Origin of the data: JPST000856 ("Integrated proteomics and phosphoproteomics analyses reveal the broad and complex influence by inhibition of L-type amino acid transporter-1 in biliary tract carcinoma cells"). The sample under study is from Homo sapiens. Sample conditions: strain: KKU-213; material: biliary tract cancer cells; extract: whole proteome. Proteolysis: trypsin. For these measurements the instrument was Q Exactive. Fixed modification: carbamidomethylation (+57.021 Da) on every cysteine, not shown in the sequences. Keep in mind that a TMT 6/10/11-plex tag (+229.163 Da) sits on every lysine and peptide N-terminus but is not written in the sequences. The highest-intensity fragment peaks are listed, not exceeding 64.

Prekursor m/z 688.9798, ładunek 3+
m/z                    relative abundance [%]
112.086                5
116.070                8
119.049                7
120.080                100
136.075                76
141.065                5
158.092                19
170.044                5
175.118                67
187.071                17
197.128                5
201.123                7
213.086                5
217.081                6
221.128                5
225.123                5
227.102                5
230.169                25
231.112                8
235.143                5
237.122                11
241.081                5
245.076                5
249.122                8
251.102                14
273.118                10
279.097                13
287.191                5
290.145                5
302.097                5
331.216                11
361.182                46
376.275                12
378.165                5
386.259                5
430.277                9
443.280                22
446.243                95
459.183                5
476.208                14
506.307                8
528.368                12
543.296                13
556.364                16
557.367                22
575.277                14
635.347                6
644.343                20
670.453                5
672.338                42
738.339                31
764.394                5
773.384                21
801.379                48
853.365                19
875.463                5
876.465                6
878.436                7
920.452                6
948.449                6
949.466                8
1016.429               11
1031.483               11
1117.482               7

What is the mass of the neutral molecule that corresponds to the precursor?
Take the m/z, subtract 1.00728, multiply what remains by 3, and you get 2063.918 Da.

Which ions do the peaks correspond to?
175.118,y1
290.145,y2
361.182,y3
476.208,y4
575.277,y5
738.339,y6
853.365,y7
1016.429,y8
1117.482,y9
331.216,b1
446.243,b2
543.296,b3
672.338,b4
801.379,b5
948.449,b6
158.092,y1-NH3
273.118,y2-NH3
459.183,y4-NH3
1031.483,b7-H2O
644.343,a4
773.384,a5
920.452,a6
187.071,internal-DA
213.086,internal-DP
221.128,internal-FT-CO
227.102,internal-PE
231.112,internal-FT-H2O
249.122,internal-FT
251.102,internal-YD-CO
279.097,internal-YD
302.097,internal-DAD
378.165,internal-EFT
112.086,imm R-NH3
120.080,imm F
136.075,imm Y
230.169,whole tag

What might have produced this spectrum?
TDPEEFTYDYVDADR (0.99)

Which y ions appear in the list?
y1, y2, y3, y4, y5, y6, y7, y8 and y9.

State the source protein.
Actin filament-associated protein 1-like 2 (AFAP1L2, Q8N4X5), residues 450 to 464.